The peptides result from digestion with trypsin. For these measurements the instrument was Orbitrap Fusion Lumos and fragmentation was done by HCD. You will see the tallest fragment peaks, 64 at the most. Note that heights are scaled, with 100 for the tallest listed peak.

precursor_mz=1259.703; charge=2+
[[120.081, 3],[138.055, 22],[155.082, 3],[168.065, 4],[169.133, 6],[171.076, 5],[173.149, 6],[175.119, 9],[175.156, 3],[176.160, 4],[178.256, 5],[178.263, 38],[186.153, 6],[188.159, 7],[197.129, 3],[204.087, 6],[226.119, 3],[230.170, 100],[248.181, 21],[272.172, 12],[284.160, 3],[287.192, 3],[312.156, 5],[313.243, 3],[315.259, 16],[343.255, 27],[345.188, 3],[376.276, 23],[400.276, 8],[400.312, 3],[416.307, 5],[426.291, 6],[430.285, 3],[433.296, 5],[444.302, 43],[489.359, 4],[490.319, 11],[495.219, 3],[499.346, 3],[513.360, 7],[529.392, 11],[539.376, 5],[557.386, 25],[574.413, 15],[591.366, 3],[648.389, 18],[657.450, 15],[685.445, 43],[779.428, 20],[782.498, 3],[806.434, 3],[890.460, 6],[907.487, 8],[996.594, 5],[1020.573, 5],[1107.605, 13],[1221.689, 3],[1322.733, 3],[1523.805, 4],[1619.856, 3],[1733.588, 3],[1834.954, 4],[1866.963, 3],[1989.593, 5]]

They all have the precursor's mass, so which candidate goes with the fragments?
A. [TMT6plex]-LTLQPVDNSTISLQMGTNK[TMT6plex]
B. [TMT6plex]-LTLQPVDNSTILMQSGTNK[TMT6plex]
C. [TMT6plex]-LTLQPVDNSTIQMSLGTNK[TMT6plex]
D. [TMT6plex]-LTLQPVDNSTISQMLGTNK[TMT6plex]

Select A ([TMT6plex]-LTLQPVDNSTISLQMGTNK[TMT6plex]). b and y ions with a match: 14 for A, 11 for B, 11 for C and 12 for D.

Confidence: high
Matched peaks:
169.133: internal-PV-CO
197.129: internal-PV
226.119: internal-QP
230.170: tag ion
312.156: internal-PVD
315.259: a(1)
343.255: b(1)
376.276: y(1)
416.307: a(2)
426.291: b(2)-H2O
444.302: b(2)
490.319: y(2)
529.392: a(3)
539.376: b(3)-H2O
557.386: b(3)
591.366: y(3)
648.389: y(4)
657.450: a(4)
685.445: b(4)
779.428: y(5)
782.498: b(5)
890.460: y(6)-NH3
907.487: y(6)
996.594: b(7)
1020.573: y(7)
1107.605: y(8)